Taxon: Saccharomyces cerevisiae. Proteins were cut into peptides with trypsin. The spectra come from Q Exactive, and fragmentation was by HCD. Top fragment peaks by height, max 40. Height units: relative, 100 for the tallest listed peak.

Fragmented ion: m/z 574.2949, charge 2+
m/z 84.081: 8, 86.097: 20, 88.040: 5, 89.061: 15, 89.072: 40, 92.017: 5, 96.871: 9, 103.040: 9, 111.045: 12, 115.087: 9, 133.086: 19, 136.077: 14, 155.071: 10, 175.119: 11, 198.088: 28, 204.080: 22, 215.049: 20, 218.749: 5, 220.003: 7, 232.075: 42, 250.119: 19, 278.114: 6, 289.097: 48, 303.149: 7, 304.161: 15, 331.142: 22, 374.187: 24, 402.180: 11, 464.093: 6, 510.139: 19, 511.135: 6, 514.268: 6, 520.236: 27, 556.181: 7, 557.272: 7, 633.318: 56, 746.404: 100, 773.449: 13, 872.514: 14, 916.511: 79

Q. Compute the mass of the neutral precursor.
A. It comes to 1146.575 Da, via (m/z − 1.00728) × 2.

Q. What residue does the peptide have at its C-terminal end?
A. Arginine (R)

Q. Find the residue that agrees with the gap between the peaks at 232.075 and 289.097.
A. The observed gap, 57.022, agrees with the residue mass of glycine (G), 57.021.

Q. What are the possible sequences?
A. {"AC(+57.02)GIIISEER": "99%"}

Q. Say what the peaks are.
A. 175.119 y1; 304.161 y2; 520.236 y4; 633.318 y5; 746.404 y6; 916.511 y8; 232.075 b2; 289.097 b3; 402.180 b4; 204.080 a2; 374.187 a4; 331.142 C(+57.02)GI internal; 86.097 Imm-L/I